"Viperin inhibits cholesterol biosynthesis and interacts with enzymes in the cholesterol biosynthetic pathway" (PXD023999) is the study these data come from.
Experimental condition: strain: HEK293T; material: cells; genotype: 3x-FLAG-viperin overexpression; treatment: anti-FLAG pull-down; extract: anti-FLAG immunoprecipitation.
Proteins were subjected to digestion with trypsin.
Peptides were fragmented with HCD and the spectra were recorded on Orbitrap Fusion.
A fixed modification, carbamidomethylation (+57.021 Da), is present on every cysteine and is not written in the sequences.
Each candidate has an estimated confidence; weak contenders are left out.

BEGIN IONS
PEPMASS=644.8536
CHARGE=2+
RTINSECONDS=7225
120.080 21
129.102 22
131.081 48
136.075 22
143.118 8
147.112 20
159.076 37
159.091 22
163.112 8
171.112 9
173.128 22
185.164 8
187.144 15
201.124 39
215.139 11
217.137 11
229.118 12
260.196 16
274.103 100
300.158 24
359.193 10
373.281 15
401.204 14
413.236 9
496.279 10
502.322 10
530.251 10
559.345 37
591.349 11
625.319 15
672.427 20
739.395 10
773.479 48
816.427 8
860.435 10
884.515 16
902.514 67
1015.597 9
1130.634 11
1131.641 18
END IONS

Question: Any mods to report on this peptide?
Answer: None to report.

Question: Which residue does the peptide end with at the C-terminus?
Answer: Lysine, K.

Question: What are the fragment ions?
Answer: 274.10 b3 | 902.51 y8 | 773.48 y7 | 131.08 a2 | 201.12 DI-CO internal | 159.08 b2 | 559.35 y5 | 129.10 y1-H2O | 672.43 y6 | 147.11 y1 | 260.20 y2 | 884.52 y8-H2O | 187.14 TI-CO internal | 373.28 y3 | 401.20 ETIG internal | 229.12 DI internal | 1130.63 y10 | 215.14 TI internal | 502.32 y4 | 413.24 IGEI internal | 1015.60 y9 | 171.11 IG internal | 143.12 IG-CO internal

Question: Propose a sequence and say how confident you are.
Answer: SADIETIGEILK
ID confidence: secure, 99%
Also possible: none